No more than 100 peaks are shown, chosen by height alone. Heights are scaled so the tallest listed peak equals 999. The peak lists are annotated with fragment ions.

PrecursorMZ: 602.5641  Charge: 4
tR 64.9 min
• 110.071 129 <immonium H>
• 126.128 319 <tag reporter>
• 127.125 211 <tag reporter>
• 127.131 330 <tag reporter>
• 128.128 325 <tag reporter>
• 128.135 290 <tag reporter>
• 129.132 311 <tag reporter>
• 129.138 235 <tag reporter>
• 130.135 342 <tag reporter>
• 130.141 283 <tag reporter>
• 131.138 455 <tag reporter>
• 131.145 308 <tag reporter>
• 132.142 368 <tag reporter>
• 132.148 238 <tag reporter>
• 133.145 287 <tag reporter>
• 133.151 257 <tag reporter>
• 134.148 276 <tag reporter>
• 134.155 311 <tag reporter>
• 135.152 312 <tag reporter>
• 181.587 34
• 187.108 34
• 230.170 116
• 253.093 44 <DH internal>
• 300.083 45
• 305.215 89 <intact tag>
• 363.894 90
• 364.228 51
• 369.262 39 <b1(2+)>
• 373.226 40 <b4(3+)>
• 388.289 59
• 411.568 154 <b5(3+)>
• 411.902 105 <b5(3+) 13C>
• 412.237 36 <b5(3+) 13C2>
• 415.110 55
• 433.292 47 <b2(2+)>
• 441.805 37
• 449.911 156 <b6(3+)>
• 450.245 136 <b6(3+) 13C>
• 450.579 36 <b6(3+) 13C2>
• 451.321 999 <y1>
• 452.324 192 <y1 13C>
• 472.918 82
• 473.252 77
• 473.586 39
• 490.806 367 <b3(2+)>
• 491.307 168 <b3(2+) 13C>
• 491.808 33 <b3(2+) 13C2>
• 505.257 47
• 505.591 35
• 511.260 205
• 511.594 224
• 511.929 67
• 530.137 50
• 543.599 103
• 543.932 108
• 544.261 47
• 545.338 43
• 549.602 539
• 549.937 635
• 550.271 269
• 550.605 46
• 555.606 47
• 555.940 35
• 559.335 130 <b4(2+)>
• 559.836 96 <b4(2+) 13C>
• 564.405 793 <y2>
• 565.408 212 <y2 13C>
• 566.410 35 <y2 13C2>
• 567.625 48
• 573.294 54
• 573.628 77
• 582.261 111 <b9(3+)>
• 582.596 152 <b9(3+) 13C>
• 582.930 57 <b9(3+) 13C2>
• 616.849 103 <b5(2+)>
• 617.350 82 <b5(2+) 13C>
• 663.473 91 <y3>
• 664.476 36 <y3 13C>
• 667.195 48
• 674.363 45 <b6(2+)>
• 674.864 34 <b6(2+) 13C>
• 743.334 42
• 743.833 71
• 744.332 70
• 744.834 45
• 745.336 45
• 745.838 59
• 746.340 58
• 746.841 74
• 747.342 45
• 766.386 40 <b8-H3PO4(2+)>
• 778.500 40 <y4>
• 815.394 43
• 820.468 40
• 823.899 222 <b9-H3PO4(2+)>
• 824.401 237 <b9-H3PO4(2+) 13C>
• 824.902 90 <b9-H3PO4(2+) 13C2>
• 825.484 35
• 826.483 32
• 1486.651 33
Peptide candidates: {"[TMTpro]-K[TMTpro]QDHDDS[Phospho]DDVLK[TMTpro]": 0.99}
Molecular formula: C81[13C]21H167N20[15N]6O37P
Theoretical neutral mass: 2406.2250 Da
Precursor error: +1.0 ppm
Explained intensity: 72%
Bonds covered: 10 of 11
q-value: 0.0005
Order taken from the database: S7-D8

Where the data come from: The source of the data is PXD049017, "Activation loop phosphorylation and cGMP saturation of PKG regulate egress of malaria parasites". The sample derives from Plasmodium falciparum 3D7. The enzyme used for digestion was trypsin. MS instrument: Orbitrap Eclipse | fragmentation: HCD.